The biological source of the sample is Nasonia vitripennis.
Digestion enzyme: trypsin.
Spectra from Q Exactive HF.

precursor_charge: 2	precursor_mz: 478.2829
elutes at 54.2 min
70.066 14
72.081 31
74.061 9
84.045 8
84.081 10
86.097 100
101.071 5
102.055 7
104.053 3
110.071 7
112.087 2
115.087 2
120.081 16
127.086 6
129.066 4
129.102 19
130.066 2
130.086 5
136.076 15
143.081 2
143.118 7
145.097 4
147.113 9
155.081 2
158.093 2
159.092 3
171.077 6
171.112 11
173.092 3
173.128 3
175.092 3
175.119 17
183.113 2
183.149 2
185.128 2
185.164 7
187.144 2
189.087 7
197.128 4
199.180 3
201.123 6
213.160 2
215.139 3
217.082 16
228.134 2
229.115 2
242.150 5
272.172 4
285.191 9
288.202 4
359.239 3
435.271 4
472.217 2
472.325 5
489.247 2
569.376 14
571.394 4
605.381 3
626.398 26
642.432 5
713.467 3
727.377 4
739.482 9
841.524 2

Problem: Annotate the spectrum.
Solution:
175.119: y1 +R
359.239: y3 +LA
472.325: y4 +L
569.376: y5 +P
285.191: y5(2+)
626.398: y6 +G
739.482: y7 +I
217.082: b2 +TD
158.093: y1-NH3
74.061: a1
189.087: a2
127.086: internal-GP-CO
143.118: internal-IG-CO
155.081: internal-GP
171.112: internal-IG
185.128: internal-LA
70.066: imm P
86.097: imm L/I
112.087: imm R-NH3

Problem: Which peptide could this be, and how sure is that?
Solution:
* TDIGPLLAR - near certain

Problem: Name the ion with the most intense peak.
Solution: The annotation at m/z 86.097 is imm L/I, which stands for the immonium ion of leucine or isoleucine.

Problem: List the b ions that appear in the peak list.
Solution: b2.

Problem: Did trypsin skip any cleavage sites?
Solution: No missed cleavages.

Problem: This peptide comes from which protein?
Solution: RING-type domain-containing protein (A0A7M7INP5), residues 716 to 724 (other genes whose proteins hold it: 4).